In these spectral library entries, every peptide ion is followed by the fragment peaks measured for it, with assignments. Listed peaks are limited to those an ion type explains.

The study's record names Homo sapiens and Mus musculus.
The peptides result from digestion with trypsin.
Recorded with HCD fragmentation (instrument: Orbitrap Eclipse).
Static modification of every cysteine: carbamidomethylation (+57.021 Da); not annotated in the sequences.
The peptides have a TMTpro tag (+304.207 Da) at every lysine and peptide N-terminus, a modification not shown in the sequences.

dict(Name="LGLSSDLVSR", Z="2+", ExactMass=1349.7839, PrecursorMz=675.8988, mass=[474.304, 877.495, 175.119, 933.500, 305.214, 418.298, 588.404, 245.124, 990.579, 158.092, 475.320, 390.304, 262.151, 290.098, 763.394, 571.317, 589.331, 876.482, 361.220, 456.293, 1089.649, 272.088, 286.161, 403.183], intensity=[1000, 573, 415, 296, 251, 248, 169, 158, 151, 143, 138, 135, 101, 84, 80, 66, 65, 60, 56, 52, 52, 48, 48, 48], annotation=["y4", "b6", "y1", "y9", "tag ion", "b1", "b3", "y2-NH3", "b7", "y1-NH3", "b2", "a1", "y2", "int(SSD)", "y7", "y5-H2O", "y5", "y8", "y3", "y4-H2O", "b8", "int(SSD-H2O)", "y5-H2O^2+", "int(LSSD)"])
ID confidence: 99%